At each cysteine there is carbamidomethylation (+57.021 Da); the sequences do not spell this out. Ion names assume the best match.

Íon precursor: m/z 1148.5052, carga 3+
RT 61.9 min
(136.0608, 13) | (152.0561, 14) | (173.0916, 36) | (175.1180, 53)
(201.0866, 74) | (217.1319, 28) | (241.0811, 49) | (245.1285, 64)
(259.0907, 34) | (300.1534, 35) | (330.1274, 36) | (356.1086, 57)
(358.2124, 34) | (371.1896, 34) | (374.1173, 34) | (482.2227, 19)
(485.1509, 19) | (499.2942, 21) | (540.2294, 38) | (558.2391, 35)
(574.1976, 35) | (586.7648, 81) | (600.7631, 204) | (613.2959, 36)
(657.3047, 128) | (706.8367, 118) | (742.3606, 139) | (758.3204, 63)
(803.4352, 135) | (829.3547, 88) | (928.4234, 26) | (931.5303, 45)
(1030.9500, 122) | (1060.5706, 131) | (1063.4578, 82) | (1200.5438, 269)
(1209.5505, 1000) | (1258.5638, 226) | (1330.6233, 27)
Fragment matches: 173.0916 = a2, 175.1180 = y1, 201.0866 = b2, 217.1319 = int. PF-CO, 241.0811 = int. EE-H2O, 245.1285 = int. PF, 259.0907 = int. EE, 300.1534 = int. DLA, 330.1274 = b3, 356.1086 = int. EED-H2O, 358.2124 = int. PFL, 371.1896 = int. DLAA, 374.1173 = int. EED, 574.1976 = b5, 758.3204 = b7, 803.4352 = y8, 829.3547 = b8, 928.4234 = b9, 931.5303 = y9, 1030.9500 = y19-H3PO4^2+, 1060.5706 = y10, 1209.5505 = y22-H3PO4^2+
Rank 1: AEEEDLAAVPFLAS[Phospho]DNEEEEDEKGNSGSLIR
Confidence: good
Close rivals: none found
Mods: phosphorylation on S14; Calculated mass: 3442.4937 Da; Share of listed intensity explained: 60%; Protein's organism: Homo sapiens

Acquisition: Species: Homo sapiens. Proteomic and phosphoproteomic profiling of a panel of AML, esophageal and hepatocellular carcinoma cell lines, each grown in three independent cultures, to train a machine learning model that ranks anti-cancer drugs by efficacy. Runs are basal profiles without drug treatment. Experimental condition: material: cancer cell line. For digestion, trypsin was used. The instrument in this experiment was Q Exactive Plus.